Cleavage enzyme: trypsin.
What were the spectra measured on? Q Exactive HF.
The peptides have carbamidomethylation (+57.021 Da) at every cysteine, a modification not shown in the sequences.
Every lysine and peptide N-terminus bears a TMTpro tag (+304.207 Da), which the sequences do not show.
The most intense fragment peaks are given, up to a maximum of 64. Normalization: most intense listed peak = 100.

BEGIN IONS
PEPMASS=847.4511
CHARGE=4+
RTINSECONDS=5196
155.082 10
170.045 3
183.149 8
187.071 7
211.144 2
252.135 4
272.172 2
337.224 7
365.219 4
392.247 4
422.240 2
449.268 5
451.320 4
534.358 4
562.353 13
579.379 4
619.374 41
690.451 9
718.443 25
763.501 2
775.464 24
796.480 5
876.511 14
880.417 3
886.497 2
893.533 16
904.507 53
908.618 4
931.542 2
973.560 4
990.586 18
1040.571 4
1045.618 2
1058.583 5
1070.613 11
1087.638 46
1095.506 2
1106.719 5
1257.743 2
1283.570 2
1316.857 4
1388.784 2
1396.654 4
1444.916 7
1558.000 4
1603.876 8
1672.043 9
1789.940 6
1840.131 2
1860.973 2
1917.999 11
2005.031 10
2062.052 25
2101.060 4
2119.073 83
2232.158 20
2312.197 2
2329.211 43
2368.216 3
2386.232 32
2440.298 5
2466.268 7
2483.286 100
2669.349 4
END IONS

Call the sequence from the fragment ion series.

The neutral mass of the precursor (m/z 847.4511, 4+) is 3385.775 Da.

y series | from C-terminus | start H2O + H+ (19.018):
y2 272.172: +253.154 = tentatively P + R, order unknown
y? 796.480: +524.308 = a stretch of undetermined residues
y? 893.533: +97.053 = P
y? 990.586: +97.053 = P
y? 1087.638: +97.052 = P
y? 1257.743: +170.105 = tentatively A + V, or G + L/I, order unknown
y? 1388.784: +131.041 = M
y? 1603.876: +215.092 = tentatively N + T, or Q + S, order unknown
y? 1789.940: +186.064 = tentatively W, or A + D, or E + G, order unknown
y? 1860.973: +71.033 = A
y? 1917.999: +57.026 = G
y? 2005.031: +87.032 = S
y? 2062.052: +57.021 = G
y? 2119.073: +57.021 = G
y? 2232.158: +113.085 = L/I
y? 2329.211: +97.053 = P
y? 2386.232: +57.021 = G
y? 2483.286: +97.054 = P
y? 2669.349: +186.063 = tentatively W, or A + D, or E + G, order unknown
MH+ - last y ion: 717.43 = a stretch of undetermined residues

The b ions, taken from the N-terminus, build up from a proton (1.007):
b1 392.247: +391.240 = S with the terminal +304.21
b2 449.268: +57.021 = G
b3 562.353: +113.085 = L/I
b4 619.374: +57.021 = G
b5 718.443: +99.069 = V
b6 775.464: +57.021 = G
b7 904.507: +129.043 = E
b9 1058.583: +154.076 = tentatively G + P, order unknown

Combined: SGLGVGEPGPLGGSGA[gap 186.064][gap 215.092]M[gap 170.105]PPP[gap 524.308][gap 253.154]. These steps give only the mass of each gap. Read L as L or I.

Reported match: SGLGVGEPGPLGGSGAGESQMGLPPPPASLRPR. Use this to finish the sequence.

GE weighs 186.064, for the gap of 186.064.
SQ weighs 215.091, for the gap of 215.092.
GL weighs 170.106, for the gap of 170.105.
PASLR weighs 524.307, for the gap of 524.308.
PR weighs 253.154, for the gap of 253.154.
Peptide mass: 3385.774 Da (calculated).

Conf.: 99%
Fragment ions:
155.082 → int. PG
183.149 → int. PL-28
187.071 → int. GE
211.144 → int. PL
252.135 → int. PGP
272.172 → y2
365.219 → int. PGPL
392.247 → b1
422.240 → int. PGPLG
449.268 → b2
534.358 → a3
562.353 → b3
619.374 → b4
690.451 → a5
718.443 → b5
775.464 → b6
796.480 → y7
876.511 → y8-17
886.497 → b7-18
893.533 → y8
904.507 → b7
973.560 → y9-17
990.586 → y9
1040.571 → b9-18
1058.583 → b9
1070.613 → y10-17
1087.638 → y10
1257.743 → y12
1388.784 → y13
1603.876 → y15
1789.940 → y17
1860.973 → y18
1917.999 → y19
2005.031 → y20
2062.052 → y21
2101.060 → y22-18
2119.073 → y22
2232.158 → y23
2312.197 → y24-17
2329.211 → y24
2368.216 → y25-18
2386.232 → y25
2466.268 → y26-17
2483.286 → y26
2669.349 → y28